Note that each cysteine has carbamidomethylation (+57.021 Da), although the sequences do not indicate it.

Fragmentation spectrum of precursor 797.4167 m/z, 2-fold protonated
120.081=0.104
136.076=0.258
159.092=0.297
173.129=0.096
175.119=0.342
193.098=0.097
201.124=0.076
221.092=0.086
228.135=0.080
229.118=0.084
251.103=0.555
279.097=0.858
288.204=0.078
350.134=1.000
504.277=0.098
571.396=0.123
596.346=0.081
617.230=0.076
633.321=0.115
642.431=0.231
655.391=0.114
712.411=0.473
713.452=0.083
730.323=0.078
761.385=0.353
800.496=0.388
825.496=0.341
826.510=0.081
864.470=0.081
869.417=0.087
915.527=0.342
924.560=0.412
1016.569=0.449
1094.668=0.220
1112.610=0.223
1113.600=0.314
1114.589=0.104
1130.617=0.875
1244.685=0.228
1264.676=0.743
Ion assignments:
175.119 y1 +R
288.204 y2 +I
571.396 y5 +GLL
642.431 y6 +A
800.496 y8 +SA
915.527 y9 +D
1016.569 y10 +T
1130.617 y11 +N
279.097 b2 +DY
350.134 b3 +A
1112.610 y11-H2O
1113.600 y11-NH3
251.103 a2
228.135 int. LN
136.076 immonium Y
Candidate peptides:
* DYALNTDSAAGLLIR selected as M+1 (90%)
PTMs: none
Formula: C69H113N19O24
Calculated monoisotopic mass: 1591.8206 Da
Cleavages seen: 10 of 14
Protein match: Ral GTPase-activating protein subunit beta (RALGAPB, Q86X10)
Protein positions: 747-761
Precursor neutral mass: 1592.819 Da (M+1 peak)

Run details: The sample material stems from Homo sapiens. Fragmentation = HCD.